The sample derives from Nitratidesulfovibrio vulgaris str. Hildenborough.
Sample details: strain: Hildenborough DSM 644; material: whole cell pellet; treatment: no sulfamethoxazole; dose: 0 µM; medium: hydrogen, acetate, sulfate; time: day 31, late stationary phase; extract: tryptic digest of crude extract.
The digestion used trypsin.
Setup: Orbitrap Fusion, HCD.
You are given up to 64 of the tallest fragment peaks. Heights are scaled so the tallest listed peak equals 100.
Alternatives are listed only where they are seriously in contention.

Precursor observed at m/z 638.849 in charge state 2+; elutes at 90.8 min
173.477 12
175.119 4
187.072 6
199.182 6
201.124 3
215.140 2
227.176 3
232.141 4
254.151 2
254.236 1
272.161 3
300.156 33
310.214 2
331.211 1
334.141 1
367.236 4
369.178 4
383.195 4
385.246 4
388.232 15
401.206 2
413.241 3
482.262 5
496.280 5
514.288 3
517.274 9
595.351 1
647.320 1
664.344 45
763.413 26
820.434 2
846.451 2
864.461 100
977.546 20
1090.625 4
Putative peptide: ADLITVFEGVGR - 99%
Chemical formula: C57H93N15O18; Monoisotopic mass: 1275.6823 Da; Cleavages seen: 10 of 11; Residues whose order the peaks leave open: A1-D2
Annotation: y8 (864.46), y6 (664.34), b3 (300.16), y7 (763.41), y9 (977.55), y4 (388.23), y5 (517.27), b2 (187.07), LI-CO internal (199.18), b5-H2O (496.28), y1 (175.12), a4 (385.25), y2 (232.14), y10 (1090.63), a3 (272.16), b5 (514.29), b4 (413.24), TV internal (201.12), LI internal (227.18), y8-H2O (846.45), IT internal (215.14), y3 (331.21), y6-NH3 (647.32), FEG internal (334.14), b6-H2O (595.35)